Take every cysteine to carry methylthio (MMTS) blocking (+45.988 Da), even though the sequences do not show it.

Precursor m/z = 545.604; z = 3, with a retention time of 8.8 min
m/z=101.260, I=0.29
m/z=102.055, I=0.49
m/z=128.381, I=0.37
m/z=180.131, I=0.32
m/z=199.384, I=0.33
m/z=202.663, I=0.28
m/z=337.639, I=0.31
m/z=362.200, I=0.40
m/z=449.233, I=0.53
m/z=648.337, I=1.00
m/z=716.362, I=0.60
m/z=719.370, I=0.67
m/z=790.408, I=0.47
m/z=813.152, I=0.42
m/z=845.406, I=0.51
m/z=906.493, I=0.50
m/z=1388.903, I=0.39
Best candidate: KNDSVTAEAAAQSGASK
Confidence in the match: 90%
Modifications: none
Molecular formula: C65H111N21O28
Monoisotopic mass: 1633.7907 Da
Share of listed intensity explained: 59%
Cleavages seen: 6 of 16
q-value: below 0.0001
Protein's organism: Saccharomyces cerevisiae
Precursor neutral mass: 1633.790 Da
Residues whose order the peaks leave open: K1-A7, A11-Q12, G14-K17
Interpreted peaks: 648.34 y(7); 719.37 y(8); 716.36 b(7); 449.23 y(5); 845.41 b(8); 102.06 E immonium; 790.41 y(9); 362.20 y(4)

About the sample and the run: Taxonomy: Saccharomyces cerevisiae. The protease used was trypsin.